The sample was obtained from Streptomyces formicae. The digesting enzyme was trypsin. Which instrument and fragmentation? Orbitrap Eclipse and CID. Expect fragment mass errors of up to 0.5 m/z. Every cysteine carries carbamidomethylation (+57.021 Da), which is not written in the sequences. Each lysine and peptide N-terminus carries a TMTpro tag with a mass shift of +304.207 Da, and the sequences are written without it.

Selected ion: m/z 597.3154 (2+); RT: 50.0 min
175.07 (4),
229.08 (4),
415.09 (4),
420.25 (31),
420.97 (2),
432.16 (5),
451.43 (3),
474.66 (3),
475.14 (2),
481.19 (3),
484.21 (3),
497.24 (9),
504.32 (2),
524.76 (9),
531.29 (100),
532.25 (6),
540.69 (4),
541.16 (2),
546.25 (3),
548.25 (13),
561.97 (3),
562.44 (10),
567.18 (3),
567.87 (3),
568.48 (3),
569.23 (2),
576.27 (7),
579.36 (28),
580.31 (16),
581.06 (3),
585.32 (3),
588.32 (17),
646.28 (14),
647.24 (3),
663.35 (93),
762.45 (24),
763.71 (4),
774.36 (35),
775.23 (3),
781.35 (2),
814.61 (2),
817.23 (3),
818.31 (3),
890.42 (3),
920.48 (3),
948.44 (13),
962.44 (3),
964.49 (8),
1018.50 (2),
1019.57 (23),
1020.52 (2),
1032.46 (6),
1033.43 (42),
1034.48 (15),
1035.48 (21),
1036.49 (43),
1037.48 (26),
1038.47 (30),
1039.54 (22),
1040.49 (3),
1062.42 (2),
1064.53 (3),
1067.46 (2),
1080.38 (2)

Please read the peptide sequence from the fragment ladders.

The precursor ion at m/z 597.3154 carries charge 2+, so its neutral mass is 1192.616 Da.

y series, read from the C-terminus, starting from water plus a proton (19.018):
y1 175.07: +156.05 = R
y3 432.16: +257.09 = tentatively A + W, or C(+57.02) + P, or E + Q, or R + T, order unknown
y4 531.29: +99.13 = V
y6 774.36: +243.07 = tentatively D + Q, or E + N, or G + W, or R + S, order unknown
The gap from the last y ion to the whole peptide (MH+) is 419.26, which corresponds to D with the terminal +304.21

b ions: N-terminus first, starting mass one proton (1.007):
b1 420.25: +419.24 = D with the terminal +304.21
b2 548.25: +128.00 = Q
b3 663.35: +115.10 = D
b4 762.45: +99.10 = V
b5 948.44: +185.99 = W
b6 1019.57: +71.13 = A
From the last b ion to the whole peptide (MH+ - H2O): 156.04 = R

Result: DQDVWAR, 1192.616 Da (calculated).

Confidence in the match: very high, 99%
Interpreted peaks:
175.07 y1+
432.16 y3+
531.29 y4+
774.36 y6+
420.25 b1+
548.25 b2+
663.35 b3+
762.45 b4+
948.44 b5+
1019.57 b6+
229.08 y2-NH3+
920.48 a5+
646.28 y5+ or b3-NH3+
588.32 p-H2O++
532.25 y4+ isotope
775.23 y6+ isotope
1020.52 b6+ isotope